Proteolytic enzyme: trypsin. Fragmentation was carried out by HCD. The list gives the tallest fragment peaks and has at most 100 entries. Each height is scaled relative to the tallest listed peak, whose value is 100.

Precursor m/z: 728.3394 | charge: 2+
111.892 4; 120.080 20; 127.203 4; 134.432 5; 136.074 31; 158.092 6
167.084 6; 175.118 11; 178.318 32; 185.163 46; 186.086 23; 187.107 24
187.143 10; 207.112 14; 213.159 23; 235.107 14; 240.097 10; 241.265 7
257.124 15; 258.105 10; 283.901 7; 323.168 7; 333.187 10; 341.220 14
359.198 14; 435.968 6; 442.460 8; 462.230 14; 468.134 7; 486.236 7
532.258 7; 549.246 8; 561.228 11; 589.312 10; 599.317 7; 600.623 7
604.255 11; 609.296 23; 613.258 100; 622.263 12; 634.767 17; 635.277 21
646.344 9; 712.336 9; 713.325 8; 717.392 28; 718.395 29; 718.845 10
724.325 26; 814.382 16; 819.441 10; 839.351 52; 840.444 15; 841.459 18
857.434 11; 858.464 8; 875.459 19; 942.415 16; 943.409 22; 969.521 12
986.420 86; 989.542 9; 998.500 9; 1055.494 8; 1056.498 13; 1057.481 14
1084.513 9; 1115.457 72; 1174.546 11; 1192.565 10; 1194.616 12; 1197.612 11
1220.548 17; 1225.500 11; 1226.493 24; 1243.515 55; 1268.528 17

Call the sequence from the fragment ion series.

Neutral mass 1454.664 Da (precursor m/z 728.3394, 2+).

From a start of water plus a proton (19.018), the y ions read from the C-terminal end:
y1 175.118: +156.100 = R
y3 333.187: +158.069 = possibly A + S, or G + T
y4 462.230: +129.043 = E
y5 609.296: +147.066 = F
y6 724.325: +115.029 = D
y7 839.351: +115.026 = D
y8 986.420: +147.069 = F
y9 1115.457: +129.037 = E
y10 1243.515: +128.058 = Q
Between the last y ion and the whole peptide (MH+): 212.16 = possibly L/I + V

With a proton (1.007) as the starting point, the b ladder from the N-terminus reads:
b2 213.159: +212.152 = possibly L/I + V
b3 341.220: +128.061 = Q

Together the steps give <gap 212.152>QEFDDFE<gap 158.069>R, with each open stretch written as its mass.

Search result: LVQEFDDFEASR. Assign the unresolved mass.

The gap of 212.152 is LV, calculated 212.152.
The gap of 158.069 is AS, calculated 158.069.
The whole peptide comes to 1454.668 Da, against 1454.664 measured.

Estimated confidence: 0.99
Fragment annotation:
ion	m/z
imm. F	120.08
y1-NH3	158.09
y1	175.12
a2	185.16
b2	213.16
internal QE-H2O	240.10
internal QE	258.11
y3	333.19
b3	341.22
y4	462.23
b5-H2O	599.32
y5	609.30
y10-H2O++	613.26
y10++	622.26
y6	724.33
y7	839.35
y8	986.42
y9	1115.46
y10-H2O	1225.50
y10-NH3	1226.49
y10	1243.52